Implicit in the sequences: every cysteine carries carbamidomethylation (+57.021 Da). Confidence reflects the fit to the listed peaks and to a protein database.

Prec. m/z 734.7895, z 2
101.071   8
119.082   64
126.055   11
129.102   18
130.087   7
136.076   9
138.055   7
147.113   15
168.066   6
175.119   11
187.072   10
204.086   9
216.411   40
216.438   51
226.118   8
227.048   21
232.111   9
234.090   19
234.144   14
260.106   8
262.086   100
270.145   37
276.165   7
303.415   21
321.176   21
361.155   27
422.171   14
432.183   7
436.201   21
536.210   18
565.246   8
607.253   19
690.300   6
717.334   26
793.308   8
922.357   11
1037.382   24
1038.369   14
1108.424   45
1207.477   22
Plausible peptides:
  TCVADES(fo)AANCDK (probable, 85%)
Modified residues: formylation on S7
Formula: C55H89N17O26S2
Precursor mass error: +2.6 ppm
Matched intensity: 48%
Bond coverage: 9 of 12
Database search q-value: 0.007
Source protein: Albumin (Alb, P07724)
Residues: 76-88
Organism: Mus musculus
Measured neutral mass: 1467.564 Da
Residues whose order the peaks leave open: T1-C2, S7-A8, C11-D12
Fragment matches:
101.071   8 <?>
119.082   64 <?>
126.055   11 <?>
129.102   18 <y1-H2O>
130.087   7 <y1-NH3>
136.076   9 <?>
138.055   7 <?>
147.113   15 <y1>
168.066   6 <?>
175.119   11 <?>
187.072   10 <internal-AD>
204.086   9 <?>
216.411   40 <?>
216.438   51 <?>
226.118   8 <?>
227.048   21 <?>
232.111   9 <internal-CV-CO>
234.090   19 <a2>
234.144   14 <?>
260.106   8 <internal-CV>
262.086   100 <b2>
270.145   37 <?>
276.165   7 <?>
303.415   21 <?>
321.176   21 <?>
361.155   27 <b3>
422.171   14 <y3>
432.183   7 <b4>
436.201   21 <?>
536.210   18 <y4>
565.246   8 <?>
607.253   19 <y5>
690.300   6 <?>
717.334   26 <?>
793.308   8 <y7>
922.357   11 <y8>
1037.382   24 <y9>
1038.369   14 <?>
1108.424   45 <y10>
1207.477   22 <y11>

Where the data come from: The study's record names Homo sapiens and Mus musculus. Digestion of the proteins employed trypsin. MS2 fragmentation method: HCD.